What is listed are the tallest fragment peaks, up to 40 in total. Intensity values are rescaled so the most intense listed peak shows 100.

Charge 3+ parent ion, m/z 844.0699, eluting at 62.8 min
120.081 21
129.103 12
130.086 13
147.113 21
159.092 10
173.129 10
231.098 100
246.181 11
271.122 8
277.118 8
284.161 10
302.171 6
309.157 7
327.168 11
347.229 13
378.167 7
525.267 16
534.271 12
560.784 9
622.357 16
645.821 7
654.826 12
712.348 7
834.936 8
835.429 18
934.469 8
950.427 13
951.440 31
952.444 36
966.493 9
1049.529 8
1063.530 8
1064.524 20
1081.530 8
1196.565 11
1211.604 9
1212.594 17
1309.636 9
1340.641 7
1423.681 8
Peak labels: imm(W) (159.092) | y2 (231.098) | internal-TSI-H2O (284.161) | internal-TSI (302.171) | b4-H2O (309.157) | b4 (327.168) | b7 (622.357) | b10 (966.493) | b11-H2O (1049.529) | b14-NH3 (1309.636)
Possible identities:
1. APGTPVVTENTATSITVTWDSGNPD [60%]
2. none of these [40%]
Precursor neutral mass: 2529.188 Da

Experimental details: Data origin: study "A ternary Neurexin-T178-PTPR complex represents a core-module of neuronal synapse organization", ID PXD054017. The study covers Mus musculus and Rattus norvegicus. Enzyme: trypsin.